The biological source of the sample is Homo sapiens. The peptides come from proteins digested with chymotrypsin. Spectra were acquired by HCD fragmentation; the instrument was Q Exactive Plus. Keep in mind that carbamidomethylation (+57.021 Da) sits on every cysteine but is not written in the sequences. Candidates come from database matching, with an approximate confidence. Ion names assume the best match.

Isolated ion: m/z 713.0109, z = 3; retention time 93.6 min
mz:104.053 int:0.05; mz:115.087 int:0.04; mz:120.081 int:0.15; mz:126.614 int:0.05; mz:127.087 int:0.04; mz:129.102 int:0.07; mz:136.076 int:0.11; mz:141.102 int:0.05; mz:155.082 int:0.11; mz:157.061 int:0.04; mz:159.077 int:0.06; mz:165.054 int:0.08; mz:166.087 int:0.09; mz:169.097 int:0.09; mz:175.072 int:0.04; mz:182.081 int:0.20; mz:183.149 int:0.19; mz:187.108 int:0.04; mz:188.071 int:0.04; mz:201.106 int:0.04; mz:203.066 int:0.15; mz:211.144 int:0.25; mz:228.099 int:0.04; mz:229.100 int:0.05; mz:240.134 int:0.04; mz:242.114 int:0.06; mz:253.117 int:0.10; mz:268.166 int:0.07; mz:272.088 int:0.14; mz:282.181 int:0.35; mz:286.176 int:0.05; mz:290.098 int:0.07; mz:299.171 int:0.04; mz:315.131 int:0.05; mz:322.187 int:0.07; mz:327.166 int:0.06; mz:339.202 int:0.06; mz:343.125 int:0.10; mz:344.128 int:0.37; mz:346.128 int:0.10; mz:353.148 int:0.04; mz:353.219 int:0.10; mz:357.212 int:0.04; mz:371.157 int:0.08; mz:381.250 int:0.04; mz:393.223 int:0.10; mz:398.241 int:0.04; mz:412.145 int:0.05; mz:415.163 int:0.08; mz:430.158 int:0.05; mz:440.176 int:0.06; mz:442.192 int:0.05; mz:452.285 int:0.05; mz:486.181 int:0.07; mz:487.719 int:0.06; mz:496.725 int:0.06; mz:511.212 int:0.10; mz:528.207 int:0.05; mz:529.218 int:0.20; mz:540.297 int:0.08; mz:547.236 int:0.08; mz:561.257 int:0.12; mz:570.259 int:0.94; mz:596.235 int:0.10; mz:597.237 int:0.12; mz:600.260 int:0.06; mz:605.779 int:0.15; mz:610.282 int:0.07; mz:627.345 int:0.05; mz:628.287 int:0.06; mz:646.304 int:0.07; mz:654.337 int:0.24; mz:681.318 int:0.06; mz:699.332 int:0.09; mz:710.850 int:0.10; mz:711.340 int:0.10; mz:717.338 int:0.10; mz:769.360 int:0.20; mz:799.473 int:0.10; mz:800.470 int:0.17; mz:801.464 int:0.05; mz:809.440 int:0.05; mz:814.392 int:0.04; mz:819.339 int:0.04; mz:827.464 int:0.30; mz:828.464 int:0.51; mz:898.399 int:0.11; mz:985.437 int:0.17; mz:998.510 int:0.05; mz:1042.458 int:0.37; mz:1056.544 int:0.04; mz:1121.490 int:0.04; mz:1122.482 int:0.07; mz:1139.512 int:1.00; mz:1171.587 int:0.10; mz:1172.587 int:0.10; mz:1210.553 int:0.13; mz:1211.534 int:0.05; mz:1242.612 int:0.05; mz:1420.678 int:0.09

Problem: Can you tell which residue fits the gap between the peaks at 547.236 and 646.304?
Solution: The separation is 99.068, consistent with valine (V) at residue mass 99.068.

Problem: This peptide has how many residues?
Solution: It contains 21 residues.

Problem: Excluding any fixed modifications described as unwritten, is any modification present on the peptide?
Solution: No, none.

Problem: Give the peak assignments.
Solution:
  1139.512 y10
  570.259 y10^2
  1042.458 y9
  282.181 int APL
  211.144 int PL
  654.337 y5
  769.360 y6
  529.218 b6-H2O
  183.149 int PL-CO
  985.437 y8
  203.066 b2
  605.779 y11^2
  120.081 immonium F
  272.088 b3-H2O
  1210.553 y11
  561.257 y10-H2O^2
  898.399 y7
  155.082 int PG
  343.125 b4-H2O
  353.219 int APLA
  710.850 y13^2
  393.223 y3
  717.338 b8
  699.332 b8-H2O
  169.097 int AP
  166.087 y1
  1420.678 y13
  547.236 b6
  371.157 int PGSE
  540.297 y4
  322.187 y2
  268.166 int VAP
  290.098 b3
  1122.482 y10-NH3
  646.304 b7
  486.181 int PGSED
  242.114 int PGS
  339.202 int LAPG
  159.077 int SA
  628.287 b7-H2O
  286.176 int SVV
  998.510 b11
  430.158 b5-H2O
  141.102 int AP-CO
  357.212 int ASVV
  814.392 b9
  187.108 int SV
  127.087 int PG-CO
  1121.490 y10-H2O
  175.072 a2
  381.250 int VAPL

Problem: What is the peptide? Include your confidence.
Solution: SDSASVVAPLAPGSEDNFARF 99%